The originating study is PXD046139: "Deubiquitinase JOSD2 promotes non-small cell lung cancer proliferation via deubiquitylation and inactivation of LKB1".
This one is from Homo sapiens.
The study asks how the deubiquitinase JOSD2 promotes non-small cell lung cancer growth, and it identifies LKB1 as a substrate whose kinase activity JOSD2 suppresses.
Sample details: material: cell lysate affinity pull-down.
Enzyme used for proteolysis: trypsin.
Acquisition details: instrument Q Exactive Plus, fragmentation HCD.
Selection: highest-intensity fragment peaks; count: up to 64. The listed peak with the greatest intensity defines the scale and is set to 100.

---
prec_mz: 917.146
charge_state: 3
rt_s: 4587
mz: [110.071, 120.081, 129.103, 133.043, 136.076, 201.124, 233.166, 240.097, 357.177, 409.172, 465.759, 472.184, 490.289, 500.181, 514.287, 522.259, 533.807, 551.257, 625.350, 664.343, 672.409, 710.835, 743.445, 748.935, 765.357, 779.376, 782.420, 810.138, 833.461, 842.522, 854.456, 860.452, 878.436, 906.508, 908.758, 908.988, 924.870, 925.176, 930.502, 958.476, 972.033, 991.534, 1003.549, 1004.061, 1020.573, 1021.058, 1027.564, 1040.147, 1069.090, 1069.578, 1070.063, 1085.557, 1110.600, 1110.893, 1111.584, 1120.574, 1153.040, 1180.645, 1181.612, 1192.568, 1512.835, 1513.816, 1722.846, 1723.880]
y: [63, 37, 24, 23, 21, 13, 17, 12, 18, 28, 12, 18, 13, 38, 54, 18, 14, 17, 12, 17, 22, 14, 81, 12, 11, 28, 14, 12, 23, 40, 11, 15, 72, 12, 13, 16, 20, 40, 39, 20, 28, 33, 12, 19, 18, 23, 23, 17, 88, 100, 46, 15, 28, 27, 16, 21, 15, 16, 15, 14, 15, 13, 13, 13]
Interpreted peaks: 110.071 immonium H, 120.081 immonium F, 133.043 immonium C(cam), 465.759 y9++, 472.184 a4, 500.181 b4, 514.287 y10++, 833.461 y8, 930.502 y9, 972.033 y19++, 1020.573 y20++, 1027.564 y10, 1069.090 y21++, 1512.835 y15, 1722.846 b16
Rank 1: [Gln->pyro-Glu]-QDLC[Carbamidomethyl]LPPPPHVPLAFGPPPPQAPAPR, probable
Matched intensity: 30%
Backbone bonds with an ion: 8 of 25
From protein: Structure-specific endonuclease subunit SLX1 (SLX1A, Q9BQ83)
Residues: 139-164
Neutral mass: 2748.416 Da
Order taken from the database: Q1-C4, P8-V11, P12-G16, P19-R26